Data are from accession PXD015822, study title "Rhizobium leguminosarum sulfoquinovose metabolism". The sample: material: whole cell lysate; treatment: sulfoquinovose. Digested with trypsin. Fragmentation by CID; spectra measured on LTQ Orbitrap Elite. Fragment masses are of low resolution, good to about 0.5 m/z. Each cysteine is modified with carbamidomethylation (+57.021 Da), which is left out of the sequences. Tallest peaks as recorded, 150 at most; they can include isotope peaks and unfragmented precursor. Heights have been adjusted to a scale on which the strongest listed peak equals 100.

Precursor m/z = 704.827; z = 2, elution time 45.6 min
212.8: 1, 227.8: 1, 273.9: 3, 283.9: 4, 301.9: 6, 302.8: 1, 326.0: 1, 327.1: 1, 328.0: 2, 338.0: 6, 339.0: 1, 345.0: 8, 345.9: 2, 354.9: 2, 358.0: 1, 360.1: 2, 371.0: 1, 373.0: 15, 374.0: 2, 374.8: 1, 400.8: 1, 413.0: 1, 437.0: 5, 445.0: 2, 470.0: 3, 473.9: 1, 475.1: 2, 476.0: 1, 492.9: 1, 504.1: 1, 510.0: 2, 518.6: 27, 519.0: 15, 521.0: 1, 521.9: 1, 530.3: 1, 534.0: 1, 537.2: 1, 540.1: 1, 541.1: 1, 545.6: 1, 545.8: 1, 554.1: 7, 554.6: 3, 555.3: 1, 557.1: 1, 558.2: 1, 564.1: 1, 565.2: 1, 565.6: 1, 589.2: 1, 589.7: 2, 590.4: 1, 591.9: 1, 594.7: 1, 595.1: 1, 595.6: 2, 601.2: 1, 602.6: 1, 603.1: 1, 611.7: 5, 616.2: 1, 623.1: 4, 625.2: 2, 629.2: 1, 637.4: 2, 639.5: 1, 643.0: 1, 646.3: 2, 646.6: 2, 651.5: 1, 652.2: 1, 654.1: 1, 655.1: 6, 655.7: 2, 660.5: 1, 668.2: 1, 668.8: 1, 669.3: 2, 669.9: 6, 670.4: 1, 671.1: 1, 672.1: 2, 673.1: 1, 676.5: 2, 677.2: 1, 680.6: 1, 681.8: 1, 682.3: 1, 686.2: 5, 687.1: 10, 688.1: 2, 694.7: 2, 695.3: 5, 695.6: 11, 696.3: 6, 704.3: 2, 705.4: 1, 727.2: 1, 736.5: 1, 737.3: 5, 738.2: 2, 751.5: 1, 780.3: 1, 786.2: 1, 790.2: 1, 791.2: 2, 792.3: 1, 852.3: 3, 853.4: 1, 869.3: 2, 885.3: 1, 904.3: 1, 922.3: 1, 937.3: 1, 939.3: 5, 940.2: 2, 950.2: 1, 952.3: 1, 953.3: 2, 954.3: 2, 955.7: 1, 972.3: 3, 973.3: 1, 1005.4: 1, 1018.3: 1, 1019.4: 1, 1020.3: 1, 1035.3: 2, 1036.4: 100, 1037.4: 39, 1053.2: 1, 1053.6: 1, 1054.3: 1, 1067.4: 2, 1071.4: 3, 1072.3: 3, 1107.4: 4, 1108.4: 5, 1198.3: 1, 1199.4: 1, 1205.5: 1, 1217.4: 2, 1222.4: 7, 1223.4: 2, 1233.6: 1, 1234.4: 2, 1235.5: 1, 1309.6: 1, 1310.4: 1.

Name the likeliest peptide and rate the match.
VSDAPSDNWVYR
Reliability: firm

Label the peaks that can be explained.
* 1036.4 = y8
* 1037.4 = y8 13C
* 518.6 = y8^2
* 373.0 = b4
* 695.6 = precursor-H2O^2
* 345.0 = a4
* 554.1 = y9^2
* 1222.4 = y10
* 301.9 = b3
* 338.0 = y2
* 437.0 = y3
* 939.3 = y7
* 737.3 = y5
* 611.7 = y10^2
* 283.9 = b3-H2O
* 623.1 = y4
* 1107.4 = y9
* 852.3 = y6
* 273.9 = a3
* 1071.4 = b10
* 972.3 = b9
* 1217.4 = b11-NH3
* 1223.4 = y10 13C
* 672.1 = b7
* 1234.4 = b11
* 738.2 = y5 13C
* 940.2 = y7 13C
* 374.0 = b4 13C
* 853.4 = y6 13C
* 973.3 = b9 13C
* 1235.5 = b11 13C

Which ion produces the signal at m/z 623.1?
The ion at m/z 623.1 is y4, corresponding to the last 4 residues (WVYR), charge 1+.

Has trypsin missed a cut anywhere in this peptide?
Missed cleavages: none.